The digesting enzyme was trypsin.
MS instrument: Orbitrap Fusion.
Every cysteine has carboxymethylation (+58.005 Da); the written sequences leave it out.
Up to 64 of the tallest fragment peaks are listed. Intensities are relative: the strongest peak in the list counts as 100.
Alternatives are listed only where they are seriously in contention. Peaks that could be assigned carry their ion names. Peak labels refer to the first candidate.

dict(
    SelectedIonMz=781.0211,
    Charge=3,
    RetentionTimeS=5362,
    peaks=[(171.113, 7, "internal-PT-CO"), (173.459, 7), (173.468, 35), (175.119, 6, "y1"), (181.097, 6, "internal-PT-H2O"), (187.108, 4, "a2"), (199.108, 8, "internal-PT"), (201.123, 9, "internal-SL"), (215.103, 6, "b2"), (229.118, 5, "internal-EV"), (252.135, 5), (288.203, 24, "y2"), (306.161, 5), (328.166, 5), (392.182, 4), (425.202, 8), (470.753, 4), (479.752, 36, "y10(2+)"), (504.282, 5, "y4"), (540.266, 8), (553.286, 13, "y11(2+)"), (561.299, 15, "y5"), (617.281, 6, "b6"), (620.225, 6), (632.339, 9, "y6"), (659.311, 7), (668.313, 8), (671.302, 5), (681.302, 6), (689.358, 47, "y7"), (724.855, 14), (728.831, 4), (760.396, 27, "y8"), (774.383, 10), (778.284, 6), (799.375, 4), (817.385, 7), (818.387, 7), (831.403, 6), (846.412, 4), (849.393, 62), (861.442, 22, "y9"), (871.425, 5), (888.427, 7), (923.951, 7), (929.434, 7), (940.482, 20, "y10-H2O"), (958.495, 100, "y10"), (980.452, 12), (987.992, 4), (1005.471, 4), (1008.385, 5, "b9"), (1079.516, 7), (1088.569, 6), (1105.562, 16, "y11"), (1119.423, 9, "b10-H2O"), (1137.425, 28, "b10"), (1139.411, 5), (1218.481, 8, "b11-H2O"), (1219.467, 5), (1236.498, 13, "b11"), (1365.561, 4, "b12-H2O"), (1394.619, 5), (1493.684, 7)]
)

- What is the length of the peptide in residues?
  It contains 22 residues.

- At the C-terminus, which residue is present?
  Arginine (R)

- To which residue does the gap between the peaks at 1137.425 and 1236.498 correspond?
  They sit 99.073 apart, and that matches valine (V) (residue mass 99.068).

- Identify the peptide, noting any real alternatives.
  #1 VDSDSLCTEEVFPTAGAGTDLR, probability 0.99
Looks chimeric with: HFSSLSGTYVEDAVPAFTPCR (3+), giving 659.311 (b6), 681.302 (y5), 817.385 (b8), 849.393 (y7), 980.452 (b9), 1079.516 (b10), 1394.619 (b13), 1493.684 (b14)